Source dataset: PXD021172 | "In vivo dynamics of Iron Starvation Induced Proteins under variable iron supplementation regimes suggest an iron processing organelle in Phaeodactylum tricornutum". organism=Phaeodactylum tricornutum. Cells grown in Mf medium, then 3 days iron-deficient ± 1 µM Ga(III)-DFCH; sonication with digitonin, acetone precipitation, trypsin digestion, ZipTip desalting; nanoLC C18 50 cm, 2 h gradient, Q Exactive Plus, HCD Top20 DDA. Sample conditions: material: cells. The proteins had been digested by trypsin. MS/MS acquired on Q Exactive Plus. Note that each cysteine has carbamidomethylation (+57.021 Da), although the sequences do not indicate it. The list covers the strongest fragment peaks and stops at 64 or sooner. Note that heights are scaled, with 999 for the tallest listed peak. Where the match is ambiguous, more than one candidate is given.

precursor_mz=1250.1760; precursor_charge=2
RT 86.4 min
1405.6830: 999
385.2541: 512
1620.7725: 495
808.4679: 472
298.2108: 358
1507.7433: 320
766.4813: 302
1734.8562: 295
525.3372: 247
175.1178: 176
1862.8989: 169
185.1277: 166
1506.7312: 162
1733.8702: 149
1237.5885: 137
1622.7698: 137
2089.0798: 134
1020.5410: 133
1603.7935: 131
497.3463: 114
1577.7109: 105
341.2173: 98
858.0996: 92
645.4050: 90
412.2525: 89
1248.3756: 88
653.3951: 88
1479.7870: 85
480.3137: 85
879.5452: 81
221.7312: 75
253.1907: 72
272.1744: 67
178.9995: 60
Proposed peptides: {"IALLGGLQINTPAGCPDYFLPLR": 0.99}
Modified residues: only the fixed ones
Molecular formula: C115H183N29O31S
Intensity explained: 69%
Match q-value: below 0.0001
Source protein: Limiting CO2-inducible protein B/C beta carbonyic anhydrase domain-containing protein (pt43233, A0A173LZ50)
Organism: Phaeodactylum tricornutum
Order not fixed by the main ion series: I1-A2, L4-G6, L7-Q8, P12-A13, G14-C15, P16-D17, F19-L20, P21-L22
Labelled peaks:
1405.6830  y12+
385.2541  y3+
1620.7725  y14+
808.4679  y6+
298.2108  b3+
766.4813  b8+
525.3372  b6+
175.1178  y1+
185.1277  b2+
1506.7312  y13+
1733.8702  y15+
1237.5885  y10+
1020.5410  y8+
341.2173  int. LLGG
645.4050  y5+
412.2525  int. GLQI
1479.7870  b15+